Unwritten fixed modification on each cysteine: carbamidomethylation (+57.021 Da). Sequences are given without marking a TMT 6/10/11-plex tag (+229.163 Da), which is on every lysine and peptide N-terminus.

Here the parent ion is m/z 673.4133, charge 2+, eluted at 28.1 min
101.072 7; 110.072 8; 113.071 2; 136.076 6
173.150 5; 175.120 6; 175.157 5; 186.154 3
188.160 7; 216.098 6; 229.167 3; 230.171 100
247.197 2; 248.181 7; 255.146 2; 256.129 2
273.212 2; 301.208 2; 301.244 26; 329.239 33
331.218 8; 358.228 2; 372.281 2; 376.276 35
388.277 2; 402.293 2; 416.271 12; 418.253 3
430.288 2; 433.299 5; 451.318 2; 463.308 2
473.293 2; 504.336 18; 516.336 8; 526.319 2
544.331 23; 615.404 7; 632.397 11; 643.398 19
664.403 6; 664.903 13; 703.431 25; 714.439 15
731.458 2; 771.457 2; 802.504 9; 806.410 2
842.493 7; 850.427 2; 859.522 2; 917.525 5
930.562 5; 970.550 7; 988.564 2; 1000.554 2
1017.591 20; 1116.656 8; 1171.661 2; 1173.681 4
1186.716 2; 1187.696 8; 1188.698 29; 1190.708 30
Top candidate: VSQVAQQK - 99%
Molecular formula: C53[13C]8H106N14[15N]2O17; Theoretical neutral mass: 1344.8131 Da; Error: -0.8 ppm; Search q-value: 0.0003; Observed mass: 1344.812 Da
Fragment assignments:
230.171  intact tag
376.276  y(1)
329.239  b(1)
301.244  a(1)
703.431  y(4)
544.331  b(3)
1017.591  y(7)
643.398  b(4)
504.336  y(2)
714.439  b(5)
664.903  parent-NH3++
416.271  b(2)
632.397  y(3)
802.504  y(5)
516.336  a(3)
615.404  a(4)
842.493  b(6)
970.550  b(7)
101.072  Q immonium
216.098  int. SQ
664.403  parent-H2O++
930.562  y(6)
526.319  b(3)-H2O
388.277  a(2)

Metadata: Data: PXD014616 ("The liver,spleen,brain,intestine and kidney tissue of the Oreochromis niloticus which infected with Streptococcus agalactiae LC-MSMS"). Sample origin: Oreochromis niloticus niloticus. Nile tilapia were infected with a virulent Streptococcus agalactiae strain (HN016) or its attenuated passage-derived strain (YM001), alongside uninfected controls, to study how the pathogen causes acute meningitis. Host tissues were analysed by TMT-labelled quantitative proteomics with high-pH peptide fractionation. Recorded for this sample: fraction: 5. Digest: trypsin. Run on Q Exactive, fragmented with HCD.